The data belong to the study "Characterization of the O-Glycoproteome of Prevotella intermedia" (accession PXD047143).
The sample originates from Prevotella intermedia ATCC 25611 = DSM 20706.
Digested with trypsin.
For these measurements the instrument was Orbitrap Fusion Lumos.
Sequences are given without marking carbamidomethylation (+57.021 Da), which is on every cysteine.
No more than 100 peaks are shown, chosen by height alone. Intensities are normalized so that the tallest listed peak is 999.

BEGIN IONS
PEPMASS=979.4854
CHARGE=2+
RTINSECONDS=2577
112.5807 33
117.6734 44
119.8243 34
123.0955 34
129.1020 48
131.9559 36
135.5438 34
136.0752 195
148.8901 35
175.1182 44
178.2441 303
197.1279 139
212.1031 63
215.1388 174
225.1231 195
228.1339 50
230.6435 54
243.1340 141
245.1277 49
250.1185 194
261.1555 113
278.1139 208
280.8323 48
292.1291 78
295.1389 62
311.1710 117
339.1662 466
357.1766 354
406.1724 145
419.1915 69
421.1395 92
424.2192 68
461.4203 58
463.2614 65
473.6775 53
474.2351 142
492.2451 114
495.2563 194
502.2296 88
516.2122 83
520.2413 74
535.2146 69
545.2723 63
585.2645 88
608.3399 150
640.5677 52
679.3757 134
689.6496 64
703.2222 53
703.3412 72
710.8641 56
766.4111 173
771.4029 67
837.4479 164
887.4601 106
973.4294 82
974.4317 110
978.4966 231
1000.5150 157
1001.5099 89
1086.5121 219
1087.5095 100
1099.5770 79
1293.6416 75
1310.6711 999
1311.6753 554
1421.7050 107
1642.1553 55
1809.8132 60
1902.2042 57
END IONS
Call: EINYQPNVYASALAYNK
Assignment confidence: very high, 99%
Chemical formula: C89H132N22O28; Error: -1.0 ppm; Intensity explained: 68%; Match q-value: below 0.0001; Observed mass: 1956.956 Da
Annotation: 129.1020 y1-H2O; 136.0752 Imm-Y; 212.1031 PN internal; 215.1388 a2; 225.1231 b2-H2O; 228.1339 IN internal; 243.1340 b2; 250.1185 NY-CO internal; 261.1555 y2; 278.1139 NY internal; 292.1291 YQ internal; 311.1710 PNV internal; 339.1662 b3-H2O; 357.1766 b3; 406.1724 NYQ internal; 424.2192 y3; 474.2351 PNVY internal; 492.2451 y9-NH3 2+; 495.2563 y4; 502.2296 b4-H2O; 520.2413 b4; 545.2723 PNVYA internal; 608.3399 y5; 679.3757 y6; 710.8641 y13-H2O 2+; 766.4111 y7; 837.4479 y8; 1000.5150 y9; 1001.5099 y9 M+1; 1099.5770 y10; 1293.6416 y12-NH3; 1310.6711 y12; 1311.6753 y12 M+1; 1421.7050 y13-NH3